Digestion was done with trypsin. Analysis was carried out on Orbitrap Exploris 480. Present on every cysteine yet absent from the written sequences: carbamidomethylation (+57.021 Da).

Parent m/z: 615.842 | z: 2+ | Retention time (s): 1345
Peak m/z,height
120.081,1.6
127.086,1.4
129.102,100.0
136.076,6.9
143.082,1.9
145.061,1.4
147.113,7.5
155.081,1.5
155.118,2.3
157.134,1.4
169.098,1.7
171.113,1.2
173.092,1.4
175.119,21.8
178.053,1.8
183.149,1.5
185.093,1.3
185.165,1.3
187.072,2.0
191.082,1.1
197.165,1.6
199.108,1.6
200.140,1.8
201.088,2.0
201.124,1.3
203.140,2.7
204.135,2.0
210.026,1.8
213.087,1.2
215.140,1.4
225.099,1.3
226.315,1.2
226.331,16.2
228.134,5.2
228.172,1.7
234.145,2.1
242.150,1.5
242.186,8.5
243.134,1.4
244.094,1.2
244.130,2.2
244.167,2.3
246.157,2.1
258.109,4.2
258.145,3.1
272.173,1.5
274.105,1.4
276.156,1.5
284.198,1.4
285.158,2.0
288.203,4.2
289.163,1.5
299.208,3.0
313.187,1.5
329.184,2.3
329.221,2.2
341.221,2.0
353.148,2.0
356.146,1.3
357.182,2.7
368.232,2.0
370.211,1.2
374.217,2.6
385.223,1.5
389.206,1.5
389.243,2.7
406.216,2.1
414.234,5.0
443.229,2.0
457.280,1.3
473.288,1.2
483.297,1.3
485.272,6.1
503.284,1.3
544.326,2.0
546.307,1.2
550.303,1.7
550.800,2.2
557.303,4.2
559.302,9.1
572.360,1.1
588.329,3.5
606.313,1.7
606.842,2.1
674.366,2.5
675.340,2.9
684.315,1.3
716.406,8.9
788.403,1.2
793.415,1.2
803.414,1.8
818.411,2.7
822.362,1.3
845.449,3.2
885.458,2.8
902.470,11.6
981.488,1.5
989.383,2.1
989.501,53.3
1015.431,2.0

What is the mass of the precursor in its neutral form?
From (m/z − 1.00728) × 2 we get 1229.669 Da.

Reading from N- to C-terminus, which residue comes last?
Arginine, written R.

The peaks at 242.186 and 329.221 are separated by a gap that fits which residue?
A difference of 87.035 is observed; it matches serine (S), residue mass 87.032.

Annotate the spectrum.
m/z 175.119: y1
m/z 246.157: y2
m/z 473.288: y4
m/z 544.326: y5
m/z 716.406: y7
m/z 845.449: y8
m/z 902.470: y9
m/z 989.501: y10
m/z 559.302: y11^2+
m/z 242.186: b2
m/z 329.221: b3
m/z 443.229: y9-NH3^2+
m/z 550.303: y11-H2O^2+
m/z 368.232: b4-H2O
m/z 606.842: parent-H2O^2+
m/z 244.130: TAA internal
m/z 274.105: SGE internal
m/z 370.211: AANI internal
m/z 550.800: y11-H2O^2+ iso1

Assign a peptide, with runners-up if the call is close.
LKSGETAANIAR, probability 99%

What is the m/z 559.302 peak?
The identity of the m/z 559.302 peak is y11^2+: the last 11 residues (KSGETAANIAR), charge 2+.

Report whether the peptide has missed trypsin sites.
1, located after K2.

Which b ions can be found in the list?
b2 and b3.

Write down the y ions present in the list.
y1, y2, y4, y5, y7, y8, y9, y10 and y11.